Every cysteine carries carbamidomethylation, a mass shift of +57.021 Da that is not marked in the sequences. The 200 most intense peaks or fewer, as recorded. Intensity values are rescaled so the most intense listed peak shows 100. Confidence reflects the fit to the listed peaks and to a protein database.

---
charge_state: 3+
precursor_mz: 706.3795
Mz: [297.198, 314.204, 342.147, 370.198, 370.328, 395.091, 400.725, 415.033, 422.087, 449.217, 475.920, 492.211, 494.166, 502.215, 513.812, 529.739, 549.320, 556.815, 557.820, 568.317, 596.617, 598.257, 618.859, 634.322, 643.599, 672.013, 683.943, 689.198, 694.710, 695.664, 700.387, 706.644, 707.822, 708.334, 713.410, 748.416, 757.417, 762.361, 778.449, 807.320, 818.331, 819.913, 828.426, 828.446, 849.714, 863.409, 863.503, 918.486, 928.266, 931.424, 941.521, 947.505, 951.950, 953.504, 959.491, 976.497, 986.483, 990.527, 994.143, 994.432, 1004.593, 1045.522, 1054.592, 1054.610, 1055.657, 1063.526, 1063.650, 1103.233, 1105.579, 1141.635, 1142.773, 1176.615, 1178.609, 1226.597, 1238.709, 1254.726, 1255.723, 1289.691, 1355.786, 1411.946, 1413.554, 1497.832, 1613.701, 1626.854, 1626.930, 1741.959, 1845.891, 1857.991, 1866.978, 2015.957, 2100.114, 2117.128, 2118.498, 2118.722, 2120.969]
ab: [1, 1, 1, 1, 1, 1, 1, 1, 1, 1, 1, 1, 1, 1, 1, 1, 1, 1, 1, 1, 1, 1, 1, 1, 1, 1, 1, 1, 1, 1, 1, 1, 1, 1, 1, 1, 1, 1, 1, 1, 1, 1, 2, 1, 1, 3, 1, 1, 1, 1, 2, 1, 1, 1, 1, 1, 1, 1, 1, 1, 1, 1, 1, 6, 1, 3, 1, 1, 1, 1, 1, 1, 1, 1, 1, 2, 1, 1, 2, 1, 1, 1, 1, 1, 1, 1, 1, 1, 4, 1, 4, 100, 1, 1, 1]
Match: HIPEHK[+86.0368]LISLTSALDDNK [very weak]
Observed mass: 2116.117 Da
Labelled peaks:
2117.128: prec
1054.610: b(8)
1866.978: y(16)
1063.526: y(10)
863.409: y(8)
1355.786: b(11)
941.521: b(7)
828.426: b(6)
1254.726: b(10)
1141.635: b(9)
1176.615: y(11)
618.859: b(10)-H2O++
1741.959: b(15)
762.361: y(7)
1289.691: y(12)
700.387: prec-H2O+++
1626.930: b(14)
976.497: y(9)
757.417: b(13)++
748.416: b(13)-H2O++
990.527: y(17)++
1255.723: b(10) isotope
1045.522: y(10)-H2O

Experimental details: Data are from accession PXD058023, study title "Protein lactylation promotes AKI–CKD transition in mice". The specimen is from Mus musculus. The sample: material: kidney. The digesting enzyme was trypsin. Tandem mass spectra were obtained on timsTOF Pro. Peaks come from MaxQuant's processed lists, in which most multiply charged fragments are given as 1+.